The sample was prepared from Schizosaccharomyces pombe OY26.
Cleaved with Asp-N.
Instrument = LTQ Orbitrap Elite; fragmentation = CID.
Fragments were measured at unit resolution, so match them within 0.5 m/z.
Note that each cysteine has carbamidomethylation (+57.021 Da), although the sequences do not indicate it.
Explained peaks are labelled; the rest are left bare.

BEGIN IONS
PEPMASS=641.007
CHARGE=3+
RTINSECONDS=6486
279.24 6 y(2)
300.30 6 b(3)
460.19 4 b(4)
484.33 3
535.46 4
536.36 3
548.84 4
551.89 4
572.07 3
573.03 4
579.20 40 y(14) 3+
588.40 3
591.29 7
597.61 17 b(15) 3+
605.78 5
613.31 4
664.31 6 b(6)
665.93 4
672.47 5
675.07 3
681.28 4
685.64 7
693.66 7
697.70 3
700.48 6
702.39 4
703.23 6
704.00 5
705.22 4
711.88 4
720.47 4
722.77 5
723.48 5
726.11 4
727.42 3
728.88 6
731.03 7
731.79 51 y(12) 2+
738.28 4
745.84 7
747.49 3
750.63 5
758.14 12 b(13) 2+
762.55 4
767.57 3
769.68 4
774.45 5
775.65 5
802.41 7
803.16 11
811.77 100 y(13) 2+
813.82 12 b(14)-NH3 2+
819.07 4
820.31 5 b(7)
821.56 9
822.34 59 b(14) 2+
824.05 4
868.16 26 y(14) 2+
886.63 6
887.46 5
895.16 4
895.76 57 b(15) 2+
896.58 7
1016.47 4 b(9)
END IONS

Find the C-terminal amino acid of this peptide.
Leucine or isoleucine, L/I.

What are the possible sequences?
DALCGFRPVKQIEQFL
ID confidence: secure, 99%

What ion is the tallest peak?
The ion y(13) 2+ gives the peak at m/z 811.77; it corresponds to the last 13 residues (CGFRPVKQIEQFL), charge 2+.

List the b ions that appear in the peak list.
b3, b4, b6, b7, b9, b13, b14 and b15.